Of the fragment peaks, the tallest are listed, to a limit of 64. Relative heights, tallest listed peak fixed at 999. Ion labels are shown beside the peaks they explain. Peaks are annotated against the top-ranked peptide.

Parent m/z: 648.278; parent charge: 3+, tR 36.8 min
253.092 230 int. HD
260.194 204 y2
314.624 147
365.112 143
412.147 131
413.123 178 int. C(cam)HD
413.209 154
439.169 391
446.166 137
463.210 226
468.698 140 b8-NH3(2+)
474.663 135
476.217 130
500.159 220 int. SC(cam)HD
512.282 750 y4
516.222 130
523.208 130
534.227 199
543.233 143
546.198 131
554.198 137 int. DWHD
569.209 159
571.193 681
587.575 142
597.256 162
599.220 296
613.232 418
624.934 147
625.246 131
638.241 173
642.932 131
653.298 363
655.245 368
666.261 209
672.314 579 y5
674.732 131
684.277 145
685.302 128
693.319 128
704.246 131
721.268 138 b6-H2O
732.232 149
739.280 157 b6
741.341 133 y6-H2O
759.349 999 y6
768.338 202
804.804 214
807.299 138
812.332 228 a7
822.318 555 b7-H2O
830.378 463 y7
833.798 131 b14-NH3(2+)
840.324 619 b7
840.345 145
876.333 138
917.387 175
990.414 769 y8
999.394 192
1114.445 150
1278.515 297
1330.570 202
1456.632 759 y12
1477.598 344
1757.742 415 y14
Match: GQDWHDTLC(cam)ASC(cam)HDLK [almost certain]
Mods: carbamidomethylation on C9 and carbamidomethylation on C12; Formula: C80H119N25O28S2; Theoretical neutral mass: 1941.8098 Da; Share of listed intensity explained: 47%; Protein match: TNFR-Cys domain-containing protein (A0A8C7RC21); Residues: 173-188; Observed mass: 1941.812 Da

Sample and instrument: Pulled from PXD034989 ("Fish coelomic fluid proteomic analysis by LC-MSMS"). Peptides were produced with trypsin as the protease. Instrument: timsTOF Pro.